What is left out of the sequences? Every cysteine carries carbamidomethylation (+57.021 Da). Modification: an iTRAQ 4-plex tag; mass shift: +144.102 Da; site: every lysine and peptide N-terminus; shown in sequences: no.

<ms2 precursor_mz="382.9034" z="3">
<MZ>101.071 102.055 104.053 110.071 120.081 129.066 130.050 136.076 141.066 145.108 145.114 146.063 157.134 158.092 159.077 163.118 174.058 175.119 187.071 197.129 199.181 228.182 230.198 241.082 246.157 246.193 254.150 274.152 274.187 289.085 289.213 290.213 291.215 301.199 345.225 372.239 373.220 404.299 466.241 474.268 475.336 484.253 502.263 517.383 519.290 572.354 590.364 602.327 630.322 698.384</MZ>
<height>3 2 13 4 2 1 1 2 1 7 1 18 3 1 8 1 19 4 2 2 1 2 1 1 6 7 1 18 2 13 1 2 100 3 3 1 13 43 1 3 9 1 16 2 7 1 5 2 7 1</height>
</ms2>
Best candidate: EVEQLIK
P(correct): 0.98
Lower-ranked matches: n/a
Mods: only the fixed ones
Bond coverage: 6 of 6
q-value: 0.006
Residues whose order the peaks leave open: none
Labelled peaks:
immonium Q	101.071
immonium E	102.055
cleaved tag	145.108
a1	246.157
b1	274.152
y1-NH3	274.187
y1	291.215
a2	345.225
b2	373.220
y2	404.299
a3	474.268
b3-H2O	484.253
b3	502.263
y3	517.383
a4	602.327
b4	630.322

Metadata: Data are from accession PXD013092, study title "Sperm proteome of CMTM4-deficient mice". Biological source: Mus musculus. The sample: material: sperm; itraq mix: Cmtm4 knockout and wild type. The proteins had been digested by trypsin. Data acquired on Q Exactive.